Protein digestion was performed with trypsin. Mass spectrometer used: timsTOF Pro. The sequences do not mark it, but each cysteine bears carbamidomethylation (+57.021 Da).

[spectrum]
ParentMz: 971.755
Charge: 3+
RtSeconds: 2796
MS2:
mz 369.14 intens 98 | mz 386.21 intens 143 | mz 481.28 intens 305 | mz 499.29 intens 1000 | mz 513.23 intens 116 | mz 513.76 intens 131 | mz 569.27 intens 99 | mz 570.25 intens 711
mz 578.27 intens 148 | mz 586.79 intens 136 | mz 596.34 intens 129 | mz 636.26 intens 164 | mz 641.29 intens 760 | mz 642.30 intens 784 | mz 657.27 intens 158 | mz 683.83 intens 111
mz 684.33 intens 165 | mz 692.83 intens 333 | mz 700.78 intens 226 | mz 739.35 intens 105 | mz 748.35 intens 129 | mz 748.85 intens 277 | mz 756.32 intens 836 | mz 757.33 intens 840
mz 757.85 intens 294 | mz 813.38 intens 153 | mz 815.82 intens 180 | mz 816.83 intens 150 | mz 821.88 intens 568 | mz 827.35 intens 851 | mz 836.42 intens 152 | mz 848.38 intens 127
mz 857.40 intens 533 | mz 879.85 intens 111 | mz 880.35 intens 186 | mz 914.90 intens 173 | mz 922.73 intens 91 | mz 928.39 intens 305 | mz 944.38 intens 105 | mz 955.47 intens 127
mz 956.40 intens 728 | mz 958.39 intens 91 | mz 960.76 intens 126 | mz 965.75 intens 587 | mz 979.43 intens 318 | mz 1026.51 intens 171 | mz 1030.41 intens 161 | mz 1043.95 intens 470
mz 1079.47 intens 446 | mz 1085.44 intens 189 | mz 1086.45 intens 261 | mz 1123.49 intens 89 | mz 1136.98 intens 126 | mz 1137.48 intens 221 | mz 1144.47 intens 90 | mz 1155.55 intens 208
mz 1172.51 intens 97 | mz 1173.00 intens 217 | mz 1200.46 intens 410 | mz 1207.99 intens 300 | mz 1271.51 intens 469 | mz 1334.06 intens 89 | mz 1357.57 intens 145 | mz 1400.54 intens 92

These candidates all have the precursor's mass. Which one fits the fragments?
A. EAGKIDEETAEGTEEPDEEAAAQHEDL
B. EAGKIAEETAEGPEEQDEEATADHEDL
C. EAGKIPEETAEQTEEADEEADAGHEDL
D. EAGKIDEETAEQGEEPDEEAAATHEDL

(C)

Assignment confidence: 99%
Marked peaks:
mz,ion
513.23,y4
570.25,y5
641.29,y6
756.32,y7
827.35,y8
956.40,y9
1085.44,y10
1200.46,y11
1271.51,y12
636.26,y12++
1400.54,y13
700.78,y13++
815.82,y15++
879.85,y16++
944.38,y17++
1030.41,y19++
1207.99,y22++
386.21,b4
499.29,b5
596.34,b6
955.47,b9
1026.51,b10
513.76,b10++
1155.55,b11
578.27,b11++
642.30,b12++
692.83,b13++
821.88,b15++
857.40,b16++
914.90,b17++
979.43,b18++
1043.95,b19++
1079.47,b20++
1136.98,b21++
1172.51,b22++
1334.06,b25++
481.28,b5-H2O
836.42,b8-H2O
569.27,b11-H2O++
683.83,b13-H2O++
684.33,b13-NH3++
748.35,b14-H2O++
748.85,b14-NH3++
813.38,b15-NH3++
848.38,b16-H2O++
965.75,parent-H2O+++
657.27,internal PEETAE
880.35,y16++ 13C
1137.48,b21++ 13C
1173.00,b22++ 13C